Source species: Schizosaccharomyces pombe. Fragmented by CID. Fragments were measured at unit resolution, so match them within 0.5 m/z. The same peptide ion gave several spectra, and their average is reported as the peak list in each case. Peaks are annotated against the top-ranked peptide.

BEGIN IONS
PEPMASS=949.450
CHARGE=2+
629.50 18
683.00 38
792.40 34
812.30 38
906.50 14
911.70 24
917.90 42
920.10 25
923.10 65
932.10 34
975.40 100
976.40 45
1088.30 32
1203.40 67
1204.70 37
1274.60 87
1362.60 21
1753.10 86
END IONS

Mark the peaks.
683.00 y5; 812.30 y6; 975.40 y7; 1088.30 y8; 1203.40 y9; 1274.60 y10; 1362.60 b11; 792.40 b7-18; 976.40 y7 M+1

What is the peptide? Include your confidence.
YLSFIADIYEM[Oxidation]EPYK, 99%

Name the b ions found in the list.
b11.

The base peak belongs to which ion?
Ion y7 is the peak at m/z 975.40: the last 7 residues (YEMEPYK), charge 1+.

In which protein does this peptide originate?
NuA4 acetyltransferase complex subunit Tra2 (tra2, Q10064), residues 2255 to 2269.